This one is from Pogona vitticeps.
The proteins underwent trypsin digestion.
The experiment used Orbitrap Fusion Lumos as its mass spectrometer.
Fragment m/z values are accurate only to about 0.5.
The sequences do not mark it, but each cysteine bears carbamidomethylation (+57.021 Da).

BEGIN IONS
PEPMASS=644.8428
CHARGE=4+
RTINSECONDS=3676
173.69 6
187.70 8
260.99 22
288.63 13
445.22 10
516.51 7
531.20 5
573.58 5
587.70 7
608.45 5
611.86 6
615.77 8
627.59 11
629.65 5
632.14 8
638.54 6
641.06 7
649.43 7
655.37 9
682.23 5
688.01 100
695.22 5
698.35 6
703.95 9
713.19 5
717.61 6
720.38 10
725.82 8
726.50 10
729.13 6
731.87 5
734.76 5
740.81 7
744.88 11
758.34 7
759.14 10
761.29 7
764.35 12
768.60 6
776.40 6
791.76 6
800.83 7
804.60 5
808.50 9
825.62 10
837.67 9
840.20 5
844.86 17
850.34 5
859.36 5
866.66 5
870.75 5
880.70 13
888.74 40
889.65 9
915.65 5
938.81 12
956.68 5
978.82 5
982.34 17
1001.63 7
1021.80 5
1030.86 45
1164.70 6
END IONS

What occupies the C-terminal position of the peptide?
R, that is, arginine.

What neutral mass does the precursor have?
2575.342 Da [(m/z − 1.00728) × 4].

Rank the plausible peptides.
TWNDPSVQQDIKYLPFKVLER (prob. 99%)

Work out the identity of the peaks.
445.22 = y7²⁺, 516.51 = y4, 655.37 = y16³⁺, 688.01 = b17³⁺, 725.82 = y18³⁺, 844.86 = b14²⁺, 888.74 = y7 or y14²⁺, 938.81 = y15²⁺, 982.34 = y16²⁺, 1001.63 = y8, 1030.86 = y17²⁺, 1164.70 = y9

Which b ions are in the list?
b14 and b17.